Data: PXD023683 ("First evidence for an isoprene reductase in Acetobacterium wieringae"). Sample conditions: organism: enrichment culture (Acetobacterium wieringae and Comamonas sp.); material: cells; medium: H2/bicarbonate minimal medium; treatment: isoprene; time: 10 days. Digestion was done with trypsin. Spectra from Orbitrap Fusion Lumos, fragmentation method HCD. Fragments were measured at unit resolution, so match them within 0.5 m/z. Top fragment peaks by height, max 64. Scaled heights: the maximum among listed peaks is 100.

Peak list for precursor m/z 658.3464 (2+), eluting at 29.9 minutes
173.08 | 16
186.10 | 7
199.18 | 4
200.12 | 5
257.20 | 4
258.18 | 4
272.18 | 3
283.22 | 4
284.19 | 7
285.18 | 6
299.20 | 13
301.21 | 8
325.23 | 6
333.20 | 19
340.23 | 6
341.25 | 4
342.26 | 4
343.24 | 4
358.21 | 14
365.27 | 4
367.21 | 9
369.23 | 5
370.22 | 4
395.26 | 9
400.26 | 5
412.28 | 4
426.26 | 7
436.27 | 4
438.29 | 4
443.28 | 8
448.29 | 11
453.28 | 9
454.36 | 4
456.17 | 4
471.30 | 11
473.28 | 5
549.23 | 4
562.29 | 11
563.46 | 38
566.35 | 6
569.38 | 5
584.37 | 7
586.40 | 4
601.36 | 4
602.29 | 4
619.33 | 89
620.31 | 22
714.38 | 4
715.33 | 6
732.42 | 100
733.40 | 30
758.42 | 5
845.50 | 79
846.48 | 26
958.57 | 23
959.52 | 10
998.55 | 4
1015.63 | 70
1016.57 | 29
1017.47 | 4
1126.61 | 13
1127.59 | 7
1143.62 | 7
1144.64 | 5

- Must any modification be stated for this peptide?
  Negative.

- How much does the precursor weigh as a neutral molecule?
  By the relation M = (m/z − 1.00728) × 2, M is 1314.678 Da.

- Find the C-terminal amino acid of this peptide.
  Lysine [K].

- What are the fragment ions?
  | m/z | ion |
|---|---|
| 333.20 | y3 |
| 448.29 | y4 |
| 562.29 | y5 |
| 619.33 | y6 |
| 732.42 | y7 |
| 845.50 | y8 |
| 958.57 | y9 |
| 1015.63 | y10 |
| 1143.62 | y11 |
| 173.08 | b2 |
| 301.21 | b3 |
| 358.21 | b4 |
| 471.30 | b5 |
| 584.37 | b6 |
| 601.36 | y6-H2O |
| 602.29 | y6-NH3 |
| 714.38 | y7-H2O |
| 715.33 | y7-NH3 |
| 998.55 | y10-NH3 |
| 1126.61 | y11-NH3 |
| 563.46 | y11-H2O++ |
| 283.22 | b3-H2O |
| 284.19 | b3-NH3 |
| 340.23 | b4-H2O |
| 453.28 | b5-H2O |
| 566.35 | b6-H2O |
| 443.28 | a5 |
| 620.31 | y6 M+1 |
| 733.40 | y7 M+1 |
| 846.48 | y8 M+1 |
| 959.52 | y9 M+1 |
| 1016.57 | y10 M+1 |
| 1127.59 | y11-NH3 M+1 |
| 1144.64 | y11 M+1 |

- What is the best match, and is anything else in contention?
  TAQGLILGNDGEK [high]

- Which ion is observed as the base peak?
  m/z 732.42 is labelled y7, which refers to the last 7 residues (LGNDGEK), charge 1+.

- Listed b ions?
  b2, b3, b4, b5 and b6.

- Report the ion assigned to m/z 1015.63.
  The peak at m/z 1015.63 belongs to y10, i.e. the last 10 residues (GLILGNDGEK), charge 1+.